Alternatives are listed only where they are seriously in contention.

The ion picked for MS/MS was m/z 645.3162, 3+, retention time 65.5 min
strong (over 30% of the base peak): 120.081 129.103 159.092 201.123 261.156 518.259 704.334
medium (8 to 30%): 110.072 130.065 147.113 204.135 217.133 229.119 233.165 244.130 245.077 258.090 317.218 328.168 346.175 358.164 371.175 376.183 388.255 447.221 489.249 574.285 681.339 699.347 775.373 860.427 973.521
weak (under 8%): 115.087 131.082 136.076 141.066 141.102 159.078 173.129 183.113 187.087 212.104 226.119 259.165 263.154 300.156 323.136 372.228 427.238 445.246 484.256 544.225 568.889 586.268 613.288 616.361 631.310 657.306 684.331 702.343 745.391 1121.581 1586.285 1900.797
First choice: DLPFTVEGAASAAWAADNK [0.99]
Elemental formula: C86H128N22O29
Calculated monoisotopic mass: 1932.9218 Da
Error: +2.6 ppm
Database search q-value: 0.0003
Source protein: Protease 2 (ptrB, S5ZKZ4)
Observed mass: 1932.927 Da
Order taken from the database: D1-L2, P3-T5, V6-A12
Fragment ions:
  120.081 imm F
  129.103 y1-H2O
  131.082 y2²⁺
  141.066 int. AS-H2O
  147.113 y1
  159.078 int. AS
  159.092 imm W
  201.123 a2
  229.119 b2
  244.130 y2-NH3
  261.156 y2
  328.168 int. PFT-H2O
  346.175 int. PFT
  376.183 y3
  445.246 int. PFTV
  447.221 y4
  518.259 y5
  574.285 b5
  631.310 int. PFTVEG
  704.334 y6
  775.373 y7
Probably co-isolated: EKAPC(cam)IIFIDELDAIGK/3 at m/z 644.68, with y2 204.135, y3 317.218, y4 388.255, b5 586.268, b6 699.347, y9 973.521

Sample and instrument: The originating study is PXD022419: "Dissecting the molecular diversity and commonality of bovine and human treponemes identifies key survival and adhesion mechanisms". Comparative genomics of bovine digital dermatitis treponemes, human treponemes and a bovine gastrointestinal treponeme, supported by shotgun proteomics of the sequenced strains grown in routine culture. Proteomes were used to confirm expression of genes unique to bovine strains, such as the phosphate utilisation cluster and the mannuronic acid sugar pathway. Experimental condition: organism: Treponema pedis; material: cell pellet. The proteins were cleaved with trypsin. Instrument for these spectra: Q Exactive.